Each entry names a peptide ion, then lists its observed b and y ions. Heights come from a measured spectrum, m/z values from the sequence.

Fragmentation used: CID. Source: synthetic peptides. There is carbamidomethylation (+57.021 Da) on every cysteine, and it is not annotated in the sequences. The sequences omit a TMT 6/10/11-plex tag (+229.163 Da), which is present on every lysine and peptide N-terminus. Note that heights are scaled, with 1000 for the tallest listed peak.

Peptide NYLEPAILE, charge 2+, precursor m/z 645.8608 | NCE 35
261.145   414 (y2)
374.229   29 (y3)
507.276   43 (b2)
542.318   685 (y5)
620.361   71 (b3)
671.361   57 (y6)
749.403   857 (b4)
917.493   200 (b6)
1030.577   1000 (b7)
1143.661   29 (b8)

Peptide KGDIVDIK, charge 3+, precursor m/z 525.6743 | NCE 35
376.276   90 (y1)
380.242   1000 (b3 2+)
436.784   110 (b4 2+)
486.318   150 (b5 2+)
489.360   330 (y2)
494.797   30 (y7 2+)
543.832   540 (b6 2+)
587.428   10 (b1)
600.374   40 (b7 2+)
604.387   130 (y3)
703.455   70 (y4)
759.477   20 (b3)
816.539   230 (y5)
931.566   10 (y6)
988.588   10 (y7)
1086.656   20 (b6)

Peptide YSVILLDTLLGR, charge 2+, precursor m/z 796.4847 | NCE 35
345.224   10 (y3)
393.234   110 (b1)
394.237   10 (y7 2+)
458.309   20 (y4)
480.266   130 (b2)
559.356   1000 (y5)
579.334   220 (b3)
674.383   90 (y6)
692.418   350 (b4)
787.467   230 (y7)
805.502   230 (b5)
900.551   210 (y8)
918.586   120 (b6)
1013.635   240 (y9)
1033.613   720 (b7)
1112.704   100 (y10)
1134.661   60 (b8)
1199.736   280 (y11)
1247.745   30 (b9)
1360.829   30 (b10)
1417.850   40 (b11)

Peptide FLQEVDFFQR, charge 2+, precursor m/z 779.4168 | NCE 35
377.239   130 (b1)
450.246   20 (y3)
490.323   110 (b2)
597.314   1000 (y4)
618.381   110 (b3)
712.341   60 (y5)
747.424   190 (b4)
811.410   120 (y6)
846.492   100 (b5)
940.452   80 (y7)
961.519   880 (b6)
1068.511   100 (y8)
1108.588   100 (b7)
1181.595   150 (y9)
1255.656   70 (b8)
1383.715   50 (b9)

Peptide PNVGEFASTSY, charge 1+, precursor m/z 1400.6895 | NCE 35
441.266   140 (b2)
540.334   290 (b3)
597.356   180 (b4)
726.398   830 (b5)
873.467   810 (b6)
944.504   1000 (b7)
960.431   10 (y9)
1031.536   600 (b8)
1074.474   10 (y10)
1132.584   460 (b9)
1219.616   540 (b10)

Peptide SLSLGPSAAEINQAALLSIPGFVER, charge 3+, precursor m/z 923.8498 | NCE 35
403.230   20 (y3)
430.286   40 (b2)
517.318   20 (b3)
550.298   10 (y4)
607.320   10 (y5)
630.402   50 (b4)
687.424   20 (b5)
704.373   1000 (y6)
784.477   240 (b6)
817.457   190 (y7)
871.509   10 (b7)
878.983   20 (y16 2+)
904.489   210 (y8)
914.502   10 (y17 2+)
942.546   30 (b8)
993.536   10 (y19 2+)
1013.583   30 (b9)
1017.573   80 (y9)
1042.063   10 (y20 2+)
1130.657   40 (y10)
1142.625   30 (b10)
1201.694   20 (y11)
1255.710   60 (b11)
1272.731   10 (y12)
1369.752   10 (b12)
1639.885   10 (b15)

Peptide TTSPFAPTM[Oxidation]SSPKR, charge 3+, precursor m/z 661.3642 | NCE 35
629.430   1000 (y3)
732.398   1000 (y11 2+)
834.456   1000 (b6)

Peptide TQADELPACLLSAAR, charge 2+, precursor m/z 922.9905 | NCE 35
317.193   10 (y3)
331.218   80 (b1)
404.225   60 (y4)
431.234   30 (y8 2+)
459.276   140 (b2)
517.309   60 (y5)
530.314   110 (b3)
600.824   10 (y11 2+)
630.393   60 (y6)
645.341   1000 (b4)
757.885   20 (y14 2+)
774.383   800 (b5)
790.424   90 (y7)
861.461   60 (y8)
887.467   770 (b6)
958.514   840 (y9)
984.520   20 (b7)
1055.557   70 (b8)
1071.598   610 (y10)
1200.641   790 (y11)
1215.588   50 (b9)
1315.667   160 (y12)
1328.672   80 (b10)
1386.705   170 (y13)
1441.756   50 (b11)
1514.763   80 (y14)
1528.788   20 (b12)
1599.825   20 (b13)
1670.862   50 (b14)